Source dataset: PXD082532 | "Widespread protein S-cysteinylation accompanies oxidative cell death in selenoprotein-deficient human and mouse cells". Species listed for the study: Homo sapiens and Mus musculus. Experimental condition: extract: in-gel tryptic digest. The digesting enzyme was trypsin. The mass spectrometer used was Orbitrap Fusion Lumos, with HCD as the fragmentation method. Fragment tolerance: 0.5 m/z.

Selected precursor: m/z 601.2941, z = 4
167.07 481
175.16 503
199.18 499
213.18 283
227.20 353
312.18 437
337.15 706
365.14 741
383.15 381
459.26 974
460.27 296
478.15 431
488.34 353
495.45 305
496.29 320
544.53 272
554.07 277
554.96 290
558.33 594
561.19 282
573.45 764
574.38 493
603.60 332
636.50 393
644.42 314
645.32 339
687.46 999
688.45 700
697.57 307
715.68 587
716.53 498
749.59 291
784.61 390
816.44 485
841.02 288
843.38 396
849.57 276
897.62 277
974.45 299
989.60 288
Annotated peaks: {"175.16": "y1 +R", "312.18": "y2 +H", "459.26": "y3 +F", "558.33": "y4 +V", "687.46": "y5 +E", "816.44": "y6 +E", "974.45": "y8 +SA", "715.68": "y12²⁺", "784.61": "y13²⁺ +H", "841.02": "y14²⁺ +L", "897.62": "y15²⁺ +L", "636.50": "y16³⁺ +L", "383.15": "b4", "496.29": "b5 +L", "365.14": "b4-H2O", "749.59": "b14-H2O²⁺", "849.57": "b16-H2O²⁺", "561.19": "y14³⁺ or y9²⁺", "460.27": "y3 13C"}
Call: SGDTLLLLHHGDFSAEEVFHR, carrying a sodium ion in place of a proton (+21.982 Da) at an undetermined site
ID confidence: 90%
Source protein: Transmembrane protein 43 (TMEM43, Q9BTV4)
Location: 279-299